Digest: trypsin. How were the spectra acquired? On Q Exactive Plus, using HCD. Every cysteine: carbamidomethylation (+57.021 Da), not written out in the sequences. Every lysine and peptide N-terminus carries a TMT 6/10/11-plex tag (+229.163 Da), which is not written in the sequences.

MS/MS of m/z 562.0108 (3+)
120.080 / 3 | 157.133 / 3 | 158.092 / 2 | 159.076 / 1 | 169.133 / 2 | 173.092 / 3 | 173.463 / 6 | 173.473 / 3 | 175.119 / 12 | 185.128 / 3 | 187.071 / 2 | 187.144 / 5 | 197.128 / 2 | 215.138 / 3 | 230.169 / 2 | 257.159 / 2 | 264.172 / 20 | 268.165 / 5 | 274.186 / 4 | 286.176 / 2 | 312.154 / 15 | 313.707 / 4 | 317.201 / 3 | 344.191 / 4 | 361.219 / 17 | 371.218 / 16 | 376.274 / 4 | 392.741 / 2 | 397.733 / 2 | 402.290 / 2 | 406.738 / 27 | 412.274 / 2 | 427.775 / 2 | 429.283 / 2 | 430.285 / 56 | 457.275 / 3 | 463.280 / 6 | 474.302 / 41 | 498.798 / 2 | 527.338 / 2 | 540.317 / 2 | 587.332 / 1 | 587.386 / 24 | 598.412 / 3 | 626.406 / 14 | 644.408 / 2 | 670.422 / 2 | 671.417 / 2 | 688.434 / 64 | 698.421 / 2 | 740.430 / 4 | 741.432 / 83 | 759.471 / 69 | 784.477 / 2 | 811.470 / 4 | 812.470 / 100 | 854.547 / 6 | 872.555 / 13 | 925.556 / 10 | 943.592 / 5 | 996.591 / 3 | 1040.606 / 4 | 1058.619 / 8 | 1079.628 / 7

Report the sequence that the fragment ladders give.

The precursor, m/z 562.0108 with charge state 3+, has neutral mass 1683.011 Da.

y ladder (C-terminus first), start = water + proton (19.018):
y1 175.119: +156.101 = R
y2 274.186: +99.067 = V
y3 361.219: +87.033 = S
y4 474.302: +113.083 = L/I
y5 587.386: +113.084 = L/I
y6 688.434: +101.048 = T
y7 759.471: +71.037 = A
y8 872.555: +113.084 = L/I
y9 943.592: +71.037 = A
y10 1058.619: +115.027 = D
Gap from the last y ion to MH+: 625.40 = unidentified residues

Series: b; read from: N-terminus; start: a proton (1.007):
b1 317.201: +316.194 = S with the terminal +229.16
b2 430.285: +113.084 = L/I
b3 527.338: +97.053 = P
b4 626.406: +99.068 = V
b5 741.432: +115.026 = D
b6 812.470: +71.038 = A
b7 925.556: +113.086 = L/I
b8 996.591: +71.035 = A

It matches SLPVDALATILSVR, which is 1683.013 Da by calculation. The masses do not tell L from I, so that choice is not read from the ladders.

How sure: high
Labelled peaks: 175.119 (y1); 274.186 (y2); 361.219 (y3); 474.302 (y4); 587.386 (y5); 688.434 (y6); 759.471 (y7); 872.555 (y8); 943.592 (y9); 1058.619 (y10); 317.201 (b1); 430.285 (b2); 527.338 (b3); 626.406 (b4); 741.432 (b5); 812.470 (b6); 925.556 (b7); 996.591 (b8); 158.092 (y1-NH3); 257.159 (y2-NH3); 344.191 (y3-NH3); 457.275 (y4-NH3); 670.422 (y6-H2O); 854.547 (y8-H2O); 427.775 (y8-H2O^2+); 1040.606 (y10-H2O); 412.274 (b2-H2O); 1079.628 (b9-H2O); 402.290 (a2); 598.412 (a4); 784.477 (a6); 157.133 (int(AL-CO)); 159.076 (int(DA-CO)); 169.133 (int(PV-CO)); 173.092 (int(AT)); 185.128 (int(AL)); 187.071 (int(DA)); 187.144 (int(TI-CO)); 197.128 (int(PV)); 215.138 (int(TI)); 268.165 (int(LAT-H2O)); 286.176 (int(LAT)); 312.154 (int(PVD)); 230.169 (intact tag)